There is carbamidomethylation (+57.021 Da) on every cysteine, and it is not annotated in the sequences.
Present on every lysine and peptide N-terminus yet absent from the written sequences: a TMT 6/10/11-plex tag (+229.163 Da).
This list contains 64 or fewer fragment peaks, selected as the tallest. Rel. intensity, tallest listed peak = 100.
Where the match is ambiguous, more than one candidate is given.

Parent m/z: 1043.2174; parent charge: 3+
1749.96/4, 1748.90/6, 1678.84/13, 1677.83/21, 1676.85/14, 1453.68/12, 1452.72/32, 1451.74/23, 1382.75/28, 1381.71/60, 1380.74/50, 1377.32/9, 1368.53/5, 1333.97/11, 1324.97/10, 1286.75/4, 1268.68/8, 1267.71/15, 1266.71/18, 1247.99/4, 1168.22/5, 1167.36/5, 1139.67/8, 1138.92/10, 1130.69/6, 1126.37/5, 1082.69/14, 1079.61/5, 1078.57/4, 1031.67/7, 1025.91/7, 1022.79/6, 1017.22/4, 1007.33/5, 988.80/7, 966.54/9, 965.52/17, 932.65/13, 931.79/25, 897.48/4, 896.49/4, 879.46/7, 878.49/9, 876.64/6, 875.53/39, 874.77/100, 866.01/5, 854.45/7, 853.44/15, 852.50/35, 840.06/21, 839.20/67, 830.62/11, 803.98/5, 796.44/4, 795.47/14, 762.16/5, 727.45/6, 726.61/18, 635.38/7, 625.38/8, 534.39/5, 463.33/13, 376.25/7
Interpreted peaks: y1 at 376.25, y2 at 463.33, y3 at 534.39, y4 at 635.38, y11 2+ at 726.61, y12 2+ at 762.16, y5 at 795.47, y5 isotope at 796.44, b14 2+ at 839.20, y6 at 852.50, y6 isotope at 853.44, y14 2+ at 874.77, b6 at 878.49, y15 2+ at 931.79, y7 or b7 at 965.52, y8 at 1078.57, b19 2+ at 1138.92, b20 2+ at 1167.36, b10 at 1266.71, b10 isotope at 1267.71, b11 at 1380.74, y11 at 1451.74, b14 at 1676.85
Peptide matches:
1. TPSYSISSTLNPQAPEFILGCTASK | secure
Modifications: only the fixed ones
Elemental formula: C133[13C]8H225N31[15N]2O44S
Explained intensity: 51%
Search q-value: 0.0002
Protein: Ubiquitin carboxyl-terminal hydrolase 10 (USP10, Q14694)
Position in protein: 74-98
Organism: Homo sapiens
Measured neutral mass: 3126.630 Da
Order not fixed by the main ion series: T1-I6, S7-L10, P12-Q13, P15-F17

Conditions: Species sampled: Homo sapiens. Sample details: fraction: 17. The peptides result from digestion with trypsin. Instrument used: Orbitrap Fusion Lumos. Fragmentation used: CID. Fragments were measured at unit resolution, so match them within 0.5 m/z.